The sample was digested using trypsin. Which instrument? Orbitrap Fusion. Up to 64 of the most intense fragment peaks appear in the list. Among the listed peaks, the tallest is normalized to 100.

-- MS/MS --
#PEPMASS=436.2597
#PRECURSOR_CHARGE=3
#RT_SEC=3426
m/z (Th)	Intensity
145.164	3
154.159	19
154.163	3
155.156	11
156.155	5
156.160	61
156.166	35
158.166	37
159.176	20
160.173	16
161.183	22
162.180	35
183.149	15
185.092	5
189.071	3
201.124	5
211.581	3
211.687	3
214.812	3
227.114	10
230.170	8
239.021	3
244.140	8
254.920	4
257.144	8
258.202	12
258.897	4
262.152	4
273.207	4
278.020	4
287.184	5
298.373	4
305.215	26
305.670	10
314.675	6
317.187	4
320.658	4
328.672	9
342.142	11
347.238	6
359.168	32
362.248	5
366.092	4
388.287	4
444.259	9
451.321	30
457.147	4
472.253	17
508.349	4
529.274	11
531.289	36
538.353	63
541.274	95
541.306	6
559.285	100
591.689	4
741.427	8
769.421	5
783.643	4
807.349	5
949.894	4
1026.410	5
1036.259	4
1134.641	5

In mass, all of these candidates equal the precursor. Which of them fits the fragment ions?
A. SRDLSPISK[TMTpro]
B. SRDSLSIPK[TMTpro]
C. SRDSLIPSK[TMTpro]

Option A: SRDLSPISK[TMTpro]. Per candidate, the matched b and y ions number 8 for A, 4 for B and 6 for C.

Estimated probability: 99%
Annotated peaks: 451.321 [y1], 538.353 [y2], 244.140 [b2], 359.168 [b3], 472.253 [b4], 559.285 [b5], 328.672 [b6^2], 769.421 [b7], 227.114 [b2-NH3], 342.142 [b3-NH3], 541.274 [b5-H2O], 444.259 [a4], 531.289 [a5], 741.427 [a7], 185.092 [int. SP], 201.124 [int. LS], 305.215 [whole tag]